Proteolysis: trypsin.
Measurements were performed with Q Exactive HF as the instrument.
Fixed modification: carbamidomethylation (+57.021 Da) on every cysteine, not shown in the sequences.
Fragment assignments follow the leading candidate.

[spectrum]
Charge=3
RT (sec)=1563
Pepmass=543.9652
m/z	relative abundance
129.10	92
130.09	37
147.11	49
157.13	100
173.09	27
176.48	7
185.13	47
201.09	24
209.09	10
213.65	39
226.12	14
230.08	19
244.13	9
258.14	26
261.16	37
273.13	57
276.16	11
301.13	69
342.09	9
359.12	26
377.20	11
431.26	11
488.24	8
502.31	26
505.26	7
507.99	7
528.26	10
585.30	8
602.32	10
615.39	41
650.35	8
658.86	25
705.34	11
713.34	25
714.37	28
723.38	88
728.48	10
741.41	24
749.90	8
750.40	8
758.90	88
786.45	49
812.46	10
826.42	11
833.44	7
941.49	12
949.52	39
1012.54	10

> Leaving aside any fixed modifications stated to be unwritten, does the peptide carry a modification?
Negative.

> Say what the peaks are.
y1-18 (129.10), y1-17 (130.09), y1 (147.11), a2 (157.13), int(AE-28) (173.09), b2 (185.13), int(AE) (201.09), y4-18(2+) (244.13), y2-18 (258.14), y2 (276.16), y3 (377.20), y4 (505.26), y10(2+) (602.32), y11-17(2+) (650.35), y11(2+) (658.86), y6 (705.34), y12(2+) (723.38), y13-18(2+) (749.90), y13-18(2+) iso1 (750.40), y13(2+) (758.90), y7 (833.44)

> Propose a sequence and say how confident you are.
LAEIDRVKAEQTEK - confident